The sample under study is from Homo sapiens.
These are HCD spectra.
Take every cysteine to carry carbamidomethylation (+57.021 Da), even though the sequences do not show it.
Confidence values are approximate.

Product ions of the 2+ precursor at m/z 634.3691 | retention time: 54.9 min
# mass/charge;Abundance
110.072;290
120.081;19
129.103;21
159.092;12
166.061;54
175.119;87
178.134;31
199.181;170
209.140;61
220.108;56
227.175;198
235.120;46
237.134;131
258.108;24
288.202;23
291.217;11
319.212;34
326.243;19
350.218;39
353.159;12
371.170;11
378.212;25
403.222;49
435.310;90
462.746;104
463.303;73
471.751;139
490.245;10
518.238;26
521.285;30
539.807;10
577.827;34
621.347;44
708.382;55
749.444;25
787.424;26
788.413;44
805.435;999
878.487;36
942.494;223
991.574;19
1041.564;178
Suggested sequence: IIVHPSWFIR (confidence 99%)
Monoisotopic mass: 1266.7237 Da | Backbone bonds with an ion: 8 of 9 | Precursor neutral mass: 1266.724 Da | Order taken from the database: W7-F8
Annotated peaks:
Imm-H: 110.072
Imm-F: 120.081
Imm-W: 159.092
y1: 175.119
a2: 199.181
int. VH-CO: 209.140
b2: 227.175
int. HP: 235.120
int. VH: 237.134
y2: 288.202
b3: 326.243
int. IVH: 350.218
int. PSW-H2O: 353.159
int. PSW: 371.170
y6 2+: 403.222
a4: 435.310
y7-H2O 2+: 462.746
b4: 463.303
y7 2+: 471.751
int. PSWF: 518.238
y8 2+: 521.285
y9 2+: 577.827
y4: 621.347
y5: 708.382
y6-H2O: 787.424
y6-NH3: 788.413
y6: 805.435
y7: 942.494
y8: 1041.564